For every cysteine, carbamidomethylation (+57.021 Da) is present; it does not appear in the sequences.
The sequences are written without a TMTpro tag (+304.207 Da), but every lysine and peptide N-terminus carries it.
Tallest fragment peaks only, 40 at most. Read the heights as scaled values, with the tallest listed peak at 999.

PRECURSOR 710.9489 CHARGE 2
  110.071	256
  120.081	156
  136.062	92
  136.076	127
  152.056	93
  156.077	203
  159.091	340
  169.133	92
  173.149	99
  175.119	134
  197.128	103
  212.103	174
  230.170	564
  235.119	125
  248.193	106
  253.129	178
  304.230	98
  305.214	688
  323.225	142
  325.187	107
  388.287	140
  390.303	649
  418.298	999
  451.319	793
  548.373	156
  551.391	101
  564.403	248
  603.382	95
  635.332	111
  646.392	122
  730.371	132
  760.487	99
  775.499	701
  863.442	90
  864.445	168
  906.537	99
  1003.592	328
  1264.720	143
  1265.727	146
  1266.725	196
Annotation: 451.319 y1 +K; 564.403 y2 +L; 775.499 y4 +PN; 906.537 y5 +M; 1003.592 y6 +P; 418.298 b1 +L; 646.392 b3 +PM; 390.303 a1; 212.103 int. PN; 325.187 int. PNL; 305.214 tag ion
First choice: LPMPNLK - 0.98
Calculated mass: 1419.8769 Da
Explained intensity: 52%
Backbone bonds with an ion: 5 of 6
From protein: Methanethiol oxidase (SELENBP1, Q13228)
Species: Homo sapiens

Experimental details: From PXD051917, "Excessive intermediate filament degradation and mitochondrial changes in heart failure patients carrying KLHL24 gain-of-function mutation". Sample: Homo sapiens. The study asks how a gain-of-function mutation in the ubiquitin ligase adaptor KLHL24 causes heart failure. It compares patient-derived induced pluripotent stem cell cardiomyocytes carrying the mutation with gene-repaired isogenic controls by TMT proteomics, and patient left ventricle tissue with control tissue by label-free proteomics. Digest: trypsin. The fragmentation method was HCD, and the measurements were made on Orbitrap Exploris 480.